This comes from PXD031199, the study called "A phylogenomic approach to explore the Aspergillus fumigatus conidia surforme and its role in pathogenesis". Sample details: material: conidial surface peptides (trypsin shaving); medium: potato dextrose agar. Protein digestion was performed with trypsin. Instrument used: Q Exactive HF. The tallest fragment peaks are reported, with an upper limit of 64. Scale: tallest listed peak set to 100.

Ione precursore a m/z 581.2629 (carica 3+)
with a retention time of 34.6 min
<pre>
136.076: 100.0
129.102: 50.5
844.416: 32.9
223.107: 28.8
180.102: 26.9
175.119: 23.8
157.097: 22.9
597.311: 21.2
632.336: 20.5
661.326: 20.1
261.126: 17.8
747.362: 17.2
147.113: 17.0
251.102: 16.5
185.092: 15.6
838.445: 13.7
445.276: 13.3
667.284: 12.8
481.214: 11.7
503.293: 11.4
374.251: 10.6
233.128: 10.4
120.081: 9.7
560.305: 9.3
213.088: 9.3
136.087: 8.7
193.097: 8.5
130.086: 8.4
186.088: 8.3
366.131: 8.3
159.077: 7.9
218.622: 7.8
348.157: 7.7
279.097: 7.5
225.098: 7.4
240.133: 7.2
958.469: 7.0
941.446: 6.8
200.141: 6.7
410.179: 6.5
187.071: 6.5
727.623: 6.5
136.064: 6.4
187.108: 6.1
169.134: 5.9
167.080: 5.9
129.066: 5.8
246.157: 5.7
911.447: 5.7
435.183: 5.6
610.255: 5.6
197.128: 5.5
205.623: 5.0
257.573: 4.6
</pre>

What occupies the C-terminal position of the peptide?
It is arginine (R).

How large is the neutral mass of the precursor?
Evaluating 3 × (m/z − 1.00728) gives 1740.767 Da.

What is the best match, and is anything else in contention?
SPYSYDANPDEEKAR - very strong

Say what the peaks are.
* 136.076 = imm Y
* 844.416 = y7
* 175.119 = y1
* 157.097 = a2
* 632.336 = y5
* 747.362 = y6
* 185.092 = b2
* 503.293 = y4
* 374.251 = y3
* 366.131 = internal-SYD
* 348.157 = b3
* 958.469 = y8
* 167.080 = b2-H2O
* 246.157 = y2
* 435.183 = b4

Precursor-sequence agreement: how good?
We calculate m/z 581.2603, so the error is +4.5 ppm.

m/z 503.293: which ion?
The peak at m/z 503.293 belongs to y4, i.e. the last 4 residues (EKAR), charge 1+.

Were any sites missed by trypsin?
The missed-cleavage count is 1, with no cut after K13.